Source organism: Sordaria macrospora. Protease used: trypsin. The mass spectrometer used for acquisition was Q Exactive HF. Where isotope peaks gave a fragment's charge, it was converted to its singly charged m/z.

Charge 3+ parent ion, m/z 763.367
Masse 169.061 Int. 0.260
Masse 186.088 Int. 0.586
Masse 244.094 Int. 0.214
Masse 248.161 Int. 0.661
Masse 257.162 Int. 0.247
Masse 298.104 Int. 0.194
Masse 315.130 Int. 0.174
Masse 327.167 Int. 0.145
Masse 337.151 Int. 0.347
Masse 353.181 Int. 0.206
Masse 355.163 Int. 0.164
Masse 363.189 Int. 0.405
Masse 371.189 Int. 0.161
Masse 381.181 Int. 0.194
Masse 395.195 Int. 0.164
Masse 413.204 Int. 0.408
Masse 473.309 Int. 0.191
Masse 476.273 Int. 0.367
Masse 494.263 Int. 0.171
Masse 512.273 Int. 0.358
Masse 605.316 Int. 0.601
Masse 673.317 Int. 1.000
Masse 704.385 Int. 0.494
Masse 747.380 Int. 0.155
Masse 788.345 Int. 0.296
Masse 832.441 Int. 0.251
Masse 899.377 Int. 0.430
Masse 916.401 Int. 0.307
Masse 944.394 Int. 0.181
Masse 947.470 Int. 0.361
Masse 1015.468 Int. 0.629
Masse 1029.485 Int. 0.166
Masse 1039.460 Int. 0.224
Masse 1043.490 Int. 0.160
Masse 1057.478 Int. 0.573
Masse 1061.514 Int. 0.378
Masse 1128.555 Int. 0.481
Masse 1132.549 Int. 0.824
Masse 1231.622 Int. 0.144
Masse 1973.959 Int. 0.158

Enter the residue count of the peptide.
20 residues in total.

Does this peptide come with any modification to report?
No, there is none to report.

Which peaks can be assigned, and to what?
m/z 169.061: b(2)-NH3+
m/z 186.088: b(2)+
m/z 244.094: internal NE
m/z 248.161: y(2)+
m/z 298.104: b(3)-NH3+
m/z 315.130: b(3)+
m/z 363.189: y(3)+
m/z 476.273: y(4)+
m/z 605.316: y(5)+
m/z 704.385: y(6)+
m/z 832.441: y(7)+
m/z 916.401: a(8)+
m/z 944.394: b(8)+
m/z 947.470: y(8)+
m/z 1029.485: a(9)+
m/z 1057.478: b(9)+
m/z 1061.514: y(9)+
m/z 1132.549: y(10)+
m/z 1231.622: y(11)+
m/z 1973.959: y(17)+

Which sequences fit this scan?
ANEEEQDKLVANDQVEIDTK
Posterior probability: 99%

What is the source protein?
BTB domain-containing protein (SMACR_07310, A0A8S8ZHR1), residues 1551 to 1570.

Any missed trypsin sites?
The chain stayed uncut after K8, which makes 1.

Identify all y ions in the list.
y2, y3, y4, y5, y6, y7, y8, y9, y10, y11 and y17.

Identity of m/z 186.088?
m/z 186.088 represents b(2)+, namely the first 2 residues (AN), charge 1+.